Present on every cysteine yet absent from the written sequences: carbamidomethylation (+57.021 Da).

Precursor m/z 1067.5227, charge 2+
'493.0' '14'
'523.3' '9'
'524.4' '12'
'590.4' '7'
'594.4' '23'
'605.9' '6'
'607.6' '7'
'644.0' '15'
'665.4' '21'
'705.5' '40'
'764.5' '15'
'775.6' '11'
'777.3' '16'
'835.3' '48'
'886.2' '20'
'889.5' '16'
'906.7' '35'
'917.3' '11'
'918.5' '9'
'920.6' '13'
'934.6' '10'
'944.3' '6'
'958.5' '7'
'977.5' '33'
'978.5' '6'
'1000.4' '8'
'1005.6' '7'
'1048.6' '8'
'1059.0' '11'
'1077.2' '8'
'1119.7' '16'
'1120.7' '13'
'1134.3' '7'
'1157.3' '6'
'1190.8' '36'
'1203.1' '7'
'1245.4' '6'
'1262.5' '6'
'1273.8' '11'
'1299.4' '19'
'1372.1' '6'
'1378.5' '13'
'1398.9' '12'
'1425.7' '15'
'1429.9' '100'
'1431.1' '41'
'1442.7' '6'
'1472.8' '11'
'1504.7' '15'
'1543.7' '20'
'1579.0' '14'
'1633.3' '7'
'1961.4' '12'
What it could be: {"VPS[Phospho]GGLNPAAAAAAAAVAAYGQR": "99%"}
Elemental formula: C89H145N28O31P
Theoretical neutral mass: 2133.0368 Da
Precursor mass error: -2.8 ppm
Matched intensity: 64%
Cleavages seen: 13 of 22
Observed mass: 2133.031 Da
Residues whose order the peaks leave open: V1-S3, G4-L6, P8-A10, Y20-R23
Fragment assignments: 1429.9 y16, 835.3 y8, 1431.1 y16 isotope, 705.5 b7, 1190.8 y13, 906.7 y9, 977.5 y10, 594.4 y5, 665.4 y6, 1543.7 y17, 886.2 y20^2+, 889.5 y9-NH3, 1119.7 y12, 764.5 y7, 1120.7 y12 isotope, 920.6 y21-H3PO4^2+, 775.6 b9-H3PO4, 523.3 y4, 1048.6 y11, 607.6 b7-H3PO4, 1372.1 b17-H3PO4, 978.5 y10 isotope, 944.3 b10, 1442.7 b18-H3PO4

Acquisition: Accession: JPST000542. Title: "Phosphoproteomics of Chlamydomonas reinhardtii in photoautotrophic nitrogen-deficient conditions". Experimental condition: organism: Chlamydomonas reinhardtii; material: cells; genotype: wild type; medium: photoautotrophic, nitrogen-deficient, air with 5% CO2. Digest: trypsin. The instrument used was LTQ Orbitrap. The fragment scans are low resolution (about ±0.5 m/z).